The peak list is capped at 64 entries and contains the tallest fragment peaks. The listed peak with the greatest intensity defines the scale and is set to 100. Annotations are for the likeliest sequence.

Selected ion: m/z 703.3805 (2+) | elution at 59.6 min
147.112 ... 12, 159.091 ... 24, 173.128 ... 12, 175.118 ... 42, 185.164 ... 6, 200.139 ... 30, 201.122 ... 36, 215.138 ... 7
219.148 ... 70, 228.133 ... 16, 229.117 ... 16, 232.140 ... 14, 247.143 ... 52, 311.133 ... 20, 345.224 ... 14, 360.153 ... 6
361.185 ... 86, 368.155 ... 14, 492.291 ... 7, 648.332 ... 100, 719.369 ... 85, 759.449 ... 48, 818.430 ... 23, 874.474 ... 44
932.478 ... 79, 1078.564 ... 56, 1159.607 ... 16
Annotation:
* 175.118 = y1 +R
* 232.140 = y2 +G
* 345.224 = y3 +I
* 492.291 = y4 +F
* 759.449 = y7 +GPL
* 874.474 = y8 +D
* 1078.564 = y10 +GF
* 200.139 = b2 +KA
Possible identities:
- KAQGFDGPLFIGR (confidence 99%)
Modified residues: none | Theoretical neutral mass: 1404.7514 Da | Error: -3.5 ppm | Intensity explained: 27% | Backbone bonds with an ion: 8 of 12 | Order not fixed by the main ion series: K1-A2, G4-F5, G7-L9

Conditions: Ancient dental calculus from individuals of the western Eurasian steppe, from the Eneolithic to the Late Bronze Age, was analysed by shotgun palaeoproteomics. The aim was to detect dietary milk proteins and their animal source, and to test whether dairying began at the start of the Early Bronze Age. Each run is one individual's calculus extract. Recorded for this sample: organism: Homo sapiens; material: dental calculus (ancient). Enzyme: trypsin. Spectrometer: Q Exactive HF.